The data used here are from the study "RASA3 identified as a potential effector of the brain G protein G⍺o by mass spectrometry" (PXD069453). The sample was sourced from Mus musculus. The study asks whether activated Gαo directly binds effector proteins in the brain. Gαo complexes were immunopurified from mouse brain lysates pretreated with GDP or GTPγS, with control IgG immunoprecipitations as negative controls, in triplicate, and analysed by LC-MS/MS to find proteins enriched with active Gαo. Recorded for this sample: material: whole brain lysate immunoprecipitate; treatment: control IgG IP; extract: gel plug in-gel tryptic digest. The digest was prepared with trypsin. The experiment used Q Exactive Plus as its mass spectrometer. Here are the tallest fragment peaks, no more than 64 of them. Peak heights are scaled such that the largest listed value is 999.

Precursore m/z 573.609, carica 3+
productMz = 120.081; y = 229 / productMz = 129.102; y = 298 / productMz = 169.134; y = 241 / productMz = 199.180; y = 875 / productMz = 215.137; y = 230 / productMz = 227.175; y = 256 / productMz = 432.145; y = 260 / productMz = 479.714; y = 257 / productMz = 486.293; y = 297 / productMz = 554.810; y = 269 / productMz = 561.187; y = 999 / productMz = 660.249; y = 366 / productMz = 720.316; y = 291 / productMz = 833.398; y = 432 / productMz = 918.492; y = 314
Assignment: [Acetyl]-MEEEVLLLEDQNSK
Certainty: weak
Alternatives: nothing close
Precursor neutral mass: 1717.805 Da
What each peak is: b4 (561.187), internal-LL-CO (199.180), y7 (833.398), b5 (660.249), y1-H2O (129.102), y6 (720.316), b3 (432.145), internal-LL (227.175)